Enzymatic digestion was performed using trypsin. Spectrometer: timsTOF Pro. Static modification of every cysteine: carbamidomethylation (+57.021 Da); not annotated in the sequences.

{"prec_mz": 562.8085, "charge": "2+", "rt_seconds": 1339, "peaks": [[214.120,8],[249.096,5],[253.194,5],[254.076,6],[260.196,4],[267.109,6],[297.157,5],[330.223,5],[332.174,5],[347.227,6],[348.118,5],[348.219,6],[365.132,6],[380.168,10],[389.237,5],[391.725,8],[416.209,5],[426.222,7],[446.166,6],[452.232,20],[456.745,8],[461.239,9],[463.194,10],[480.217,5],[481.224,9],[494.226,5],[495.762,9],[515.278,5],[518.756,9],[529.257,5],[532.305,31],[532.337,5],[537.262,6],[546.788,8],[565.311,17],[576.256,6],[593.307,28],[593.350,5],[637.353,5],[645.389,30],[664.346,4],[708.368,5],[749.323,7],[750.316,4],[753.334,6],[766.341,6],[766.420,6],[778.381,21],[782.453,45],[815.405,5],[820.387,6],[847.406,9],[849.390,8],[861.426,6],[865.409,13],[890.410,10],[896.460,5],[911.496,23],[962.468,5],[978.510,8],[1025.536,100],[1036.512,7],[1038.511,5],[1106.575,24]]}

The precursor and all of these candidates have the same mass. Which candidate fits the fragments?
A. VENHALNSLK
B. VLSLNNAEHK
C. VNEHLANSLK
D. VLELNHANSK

The answer is C.

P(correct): 99%
Peak annotations:
y_2	260.196
y_3	347.227
y_5	532.305
y_6	645.389
y_7	782.453
y_7++	391.725
y_8	911.496
y_9	1025.536
b_2	214.120
b_4	480.217
b_5	593.307
b_5++	297.157
b_6	664.346
b_7	778.381
b_8	865.409
b_9	978.510
y_5-NH3	515.278
b_4-NH3	463.194
b_8-H2O	847.406
a_5	565.311
internal EH-H2O	249.096
internal EH	267.109